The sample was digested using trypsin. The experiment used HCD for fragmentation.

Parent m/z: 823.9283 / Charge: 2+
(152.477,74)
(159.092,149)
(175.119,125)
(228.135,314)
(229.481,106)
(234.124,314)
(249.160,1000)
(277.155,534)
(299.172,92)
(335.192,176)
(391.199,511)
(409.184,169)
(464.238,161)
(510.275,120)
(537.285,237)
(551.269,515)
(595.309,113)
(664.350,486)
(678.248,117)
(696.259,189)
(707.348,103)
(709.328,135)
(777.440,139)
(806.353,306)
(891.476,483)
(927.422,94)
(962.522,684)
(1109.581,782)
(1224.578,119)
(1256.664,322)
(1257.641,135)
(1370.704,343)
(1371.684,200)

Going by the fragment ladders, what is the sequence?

The precursor at m/z 823.9283, charge 2+, has a neutral mass of 1645.842 Da.

y ladder, read from the C-terminal end, beginning with water plus a proton (19.018):
y 335.192: +316.174 = an unread stretch
y 464.238: +129.046 = E
y 551.269: +87.031 = S
y 664.350: +113.081 = L/I
y 777.440: +113.090 = L/I
y 891.476: +114.036 = N
y 962.522: +71.046 = A
y 1109.581: +147.059 = F
y 1256.664: +147.083 = F
y 1370.704: +114.040 = N
The last y ion falls 276.15 short of MH+, which corresponds to a gap that may be L/I + Y (this step gives no order)

Take a proton (1.007) as the start and read the b series from the N-terminus:
b2 277.155: +276.148 = a gap that may be L/I + Y (this step gives no order)
b3 391.199: +114.044 = N

That gives <gap 276.148>NFFANLLSE<gap 316.174>; these steps do not settle the rest. I and L are not distinguished.

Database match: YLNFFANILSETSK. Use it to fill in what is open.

276.148 Da is YL, whose residues add up to 276.147.
316.174 Da is TSK, whose residues add up to 316.175.
Calculated mass 1645.835 Da; observed 1645.842 Da.

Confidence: almost certain, 99%
Assigned peaks: 228.135 (internal-LN) | 249.160 (a2) | 277.155 (b2) | 299.172 (internal-ANI) | 335.192 (y3) | 391.199 (b3) | 464.238 (y4) | 551.269 (y5) | 664.350 (y6) | 777.440 (y7) | 891.476 (y8) | 962.522 (y9) | 1109.581 (y10) | 1256.664 (y11) | 1370.704 (y12)